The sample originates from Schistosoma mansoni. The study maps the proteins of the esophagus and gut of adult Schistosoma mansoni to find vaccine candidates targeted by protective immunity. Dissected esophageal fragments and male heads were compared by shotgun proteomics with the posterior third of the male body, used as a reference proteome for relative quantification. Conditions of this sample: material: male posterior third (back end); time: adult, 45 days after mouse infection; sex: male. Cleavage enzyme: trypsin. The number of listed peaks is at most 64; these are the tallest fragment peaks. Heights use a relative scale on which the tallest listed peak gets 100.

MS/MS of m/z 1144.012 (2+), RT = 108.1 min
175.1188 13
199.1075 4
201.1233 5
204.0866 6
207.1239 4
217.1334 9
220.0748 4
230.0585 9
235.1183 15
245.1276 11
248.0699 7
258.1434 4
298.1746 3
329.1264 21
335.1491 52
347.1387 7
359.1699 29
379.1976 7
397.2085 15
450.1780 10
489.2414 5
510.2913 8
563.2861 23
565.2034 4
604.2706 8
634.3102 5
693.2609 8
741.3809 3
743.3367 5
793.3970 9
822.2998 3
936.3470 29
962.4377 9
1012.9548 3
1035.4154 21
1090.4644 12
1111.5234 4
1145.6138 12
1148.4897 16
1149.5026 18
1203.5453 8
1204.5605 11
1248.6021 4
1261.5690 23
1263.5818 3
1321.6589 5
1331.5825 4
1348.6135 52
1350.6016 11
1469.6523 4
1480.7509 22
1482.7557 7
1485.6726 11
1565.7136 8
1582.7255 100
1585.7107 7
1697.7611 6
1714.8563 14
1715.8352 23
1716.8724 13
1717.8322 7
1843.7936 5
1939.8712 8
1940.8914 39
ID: C[Carbamidomethyl]SVPFNPHSLLVNEQDDC[Carbamidomethyl]R
P(correct): 0.99
Molecular formula: C95H147N29O33S2; Monoisotopic mass: 2286.0158 Da; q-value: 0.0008; Protein: ESF1 domain-containing protein (A0A5K4FFU6); Position in protein: 34-52; Taxon: Schistosoma mansoni; Termini: one end was not made by the enzyme
Peaks accounted for: 175.1188 -> y1, 201.1233 -> int. SL, 207.1239 -> int. PH-CO, 217.1334 -> int. PF-CO, 220.0748 -> a2, 230.0585 -> b2-H2O, 235.1183 -> int. PH, 245.1276 -> int. PF, 248.0699 -> b2, 329.1264 -> b3-H2O, 335.1491 -> y2, 347.1387 -> b3, 359.1699 -> int. PFN, 450.1780 -> y3, 565.2034 -> y4, 693.2609 -> y5, 743.3367 -> y12²⁺, 822.2998 -> y6, 936.3470 -> y7, 962.4377 -> y16-NH3²⁺, 1035.4154 -> y8, 1148.4897 -> y9, 1149.5026 -> y9 M+1, 1331.5825 -> y11-NH3, 1348.6135 -> y11, 1485.6726 -> y12, 1582.7255 -> y13, 1940.8914 -> y16